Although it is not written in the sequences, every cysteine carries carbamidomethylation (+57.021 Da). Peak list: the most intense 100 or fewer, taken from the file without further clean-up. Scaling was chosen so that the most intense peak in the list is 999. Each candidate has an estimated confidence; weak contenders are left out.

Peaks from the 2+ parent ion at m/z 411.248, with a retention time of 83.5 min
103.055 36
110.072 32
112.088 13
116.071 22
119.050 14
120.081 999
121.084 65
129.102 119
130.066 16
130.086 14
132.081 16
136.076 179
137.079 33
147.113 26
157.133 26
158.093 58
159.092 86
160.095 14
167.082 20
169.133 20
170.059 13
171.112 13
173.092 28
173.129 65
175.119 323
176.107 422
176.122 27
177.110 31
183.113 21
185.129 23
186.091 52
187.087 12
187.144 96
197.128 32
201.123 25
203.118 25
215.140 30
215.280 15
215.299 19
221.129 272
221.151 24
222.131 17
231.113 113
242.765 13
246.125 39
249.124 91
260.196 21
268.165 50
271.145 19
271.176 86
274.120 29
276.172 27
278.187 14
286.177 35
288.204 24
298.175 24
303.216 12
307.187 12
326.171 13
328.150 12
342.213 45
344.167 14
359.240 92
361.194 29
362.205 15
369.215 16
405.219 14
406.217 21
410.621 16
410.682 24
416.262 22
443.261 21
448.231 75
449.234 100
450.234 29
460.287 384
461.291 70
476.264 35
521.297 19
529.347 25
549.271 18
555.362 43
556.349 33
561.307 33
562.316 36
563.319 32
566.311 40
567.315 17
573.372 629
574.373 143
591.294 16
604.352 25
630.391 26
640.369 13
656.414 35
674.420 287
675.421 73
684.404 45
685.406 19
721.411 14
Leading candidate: FTLTALR
Confidence in the match: 0.99
Also possible: none in contention
Elemental formula: C38H64N10O10 | Theoretical neutral mass: 820.4807 Da | Explained intensity: 64% | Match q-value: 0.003 | Specificity: one end was not made by the enzyme | Residues whose order the peaks leave open: none
Fragment matches:
112.09,imm R-NH3
120.08,imm F
121.08,imm F M+1
157.13,int AL-CO
158.09,y_1-NH3
173.09,int TA
175.12,y_1
176.12,y_1 M+1
185.13,int AL
187.14,int TL-CO
197.13,int TL-H2O
215.14,int TL
221.13,a_2
222.13,a_2 M+1
231.11,b_2-H2O
249.12,b_2
268.17,int LTA-H2O
271.18,y_2-NH3
278.19,y_5-H2O²⁺
286.18,int LTA
288.20,y_2
342.21,y_3-NH3
359.24,y_3
362.21,b_3
443.26,y_4-NH3
460.29,y_4
461.29,y_4 M+1
555.36,y_5-H2O
556.35,y_5-NH3
573.37,y_5
574.37,y_5 M+1
656.41,y_6-H2O
674.42,y_6
675.42,y_6 M+1

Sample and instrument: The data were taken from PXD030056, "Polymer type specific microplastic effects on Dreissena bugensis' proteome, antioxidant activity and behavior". The origin of the sample is Dreissena rostriformis bugensis. Sample details: material: digestive gland. Cleaved with trypsin. Data acquired on Q Exactive HF-X.